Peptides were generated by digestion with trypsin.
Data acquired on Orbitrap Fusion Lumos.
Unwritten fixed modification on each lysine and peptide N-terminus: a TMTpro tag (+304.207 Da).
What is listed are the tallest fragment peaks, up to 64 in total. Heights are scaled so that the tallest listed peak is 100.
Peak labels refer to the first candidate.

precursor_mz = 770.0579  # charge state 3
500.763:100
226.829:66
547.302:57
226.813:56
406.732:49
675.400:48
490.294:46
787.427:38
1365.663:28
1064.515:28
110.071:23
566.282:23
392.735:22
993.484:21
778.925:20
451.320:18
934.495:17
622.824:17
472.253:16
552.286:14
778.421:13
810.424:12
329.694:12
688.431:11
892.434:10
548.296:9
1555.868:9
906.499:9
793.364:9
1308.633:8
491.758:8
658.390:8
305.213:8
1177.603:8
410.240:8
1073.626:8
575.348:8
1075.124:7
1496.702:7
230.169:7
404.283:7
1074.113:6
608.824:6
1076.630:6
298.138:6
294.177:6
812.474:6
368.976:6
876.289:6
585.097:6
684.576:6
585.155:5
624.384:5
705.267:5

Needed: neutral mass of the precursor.
First m/z − 1.00728, then × 3: 2307.152 Da.

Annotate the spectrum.
110.071 = immonium H, 305.213 = tag ion, 404.283 = b1, 406.732 = b5^2+, 472.253 = b6^2+, 491.758 = b7-H2O^2+, 500.763 = b7^2+, 547.302 = y5, 566.282 = b8^2+, 622.824 = b9^2+, 675.400 = b4, 793.364 = y7, 892.434 = y8, 993.484 = y9, 1064.515 = y10, 1177.603 = y11, 1308.633 = y12, 1365.663 = y13, 1496.702 = y14

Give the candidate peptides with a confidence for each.
VVGDHMGMLATVMN[Deamidated]GLAMR
Estimated probability: 0.98
Other possibilities: nothing close

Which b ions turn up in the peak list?
b1, b4, b5, b6, b7, b8 and b9.